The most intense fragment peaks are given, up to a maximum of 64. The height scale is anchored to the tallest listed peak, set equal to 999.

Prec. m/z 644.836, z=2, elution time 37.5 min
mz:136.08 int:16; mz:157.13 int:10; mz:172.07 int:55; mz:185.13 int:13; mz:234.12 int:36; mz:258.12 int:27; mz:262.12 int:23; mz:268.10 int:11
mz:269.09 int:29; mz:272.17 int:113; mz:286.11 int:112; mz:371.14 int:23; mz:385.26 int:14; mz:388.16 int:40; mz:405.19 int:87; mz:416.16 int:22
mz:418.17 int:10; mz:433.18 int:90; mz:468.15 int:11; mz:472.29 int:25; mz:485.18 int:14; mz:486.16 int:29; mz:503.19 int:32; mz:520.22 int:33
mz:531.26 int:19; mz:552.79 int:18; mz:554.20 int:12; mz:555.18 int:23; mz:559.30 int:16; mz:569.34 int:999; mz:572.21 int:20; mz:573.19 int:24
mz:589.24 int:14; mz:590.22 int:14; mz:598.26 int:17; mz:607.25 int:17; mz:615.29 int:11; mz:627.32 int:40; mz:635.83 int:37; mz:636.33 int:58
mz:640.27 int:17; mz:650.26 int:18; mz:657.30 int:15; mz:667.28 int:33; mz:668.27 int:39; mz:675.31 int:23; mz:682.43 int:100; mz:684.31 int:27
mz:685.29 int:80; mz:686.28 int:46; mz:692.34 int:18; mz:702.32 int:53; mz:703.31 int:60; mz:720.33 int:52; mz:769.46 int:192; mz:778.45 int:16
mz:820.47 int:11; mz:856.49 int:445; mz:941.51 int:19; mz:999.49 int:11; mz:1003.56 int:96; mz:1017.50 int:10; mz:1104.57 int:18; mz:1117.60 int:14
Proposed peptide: GNNFSSIPSLPR
How sure: confident
Also possible: nothing close
Formula: C56H89N17O18 | Explained intensity: 80% | Observed mass: 1287.657 Da | Residues whose order the peaks leave open: G1-N2, P11-R12
Fragment matches:
y_5 569.34
y_8 856.49
y_7 769.46
y_2 272.17
b_3 286.11
y_6 682.43
y_9 1003.56
b_4 433.18
a_4 405.19
b_7-NH3 703.31
precursor-NH3 2+ 636.33
b_2 172.07
b_7-H2O 702.32
b_7 720.33
precursor-H2O 2+ 635.83
NF-CO internal 234.12
b_5 520.22
b_5-NH3 503.19
b_3-NH3 269.09
a_3 258.12
y_4 472.29
NF internal 262.12
b_4-NH3 416.16
a_7 692.34
b_6 607.25
y_10 2+ 559.30
y_10 1117.60
b_6-NH3 590.22
y_3 385.26
b_6-H2O 589.24
b_3-H2O 268.10
b_10-H2O 999.49
b_10 1017.50

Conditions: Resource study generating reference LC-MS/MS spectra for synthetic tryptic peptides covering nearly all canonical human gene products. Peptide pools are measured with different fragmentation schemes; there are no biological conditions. The fragmentation method was HCD. The peptides are synthetic standards.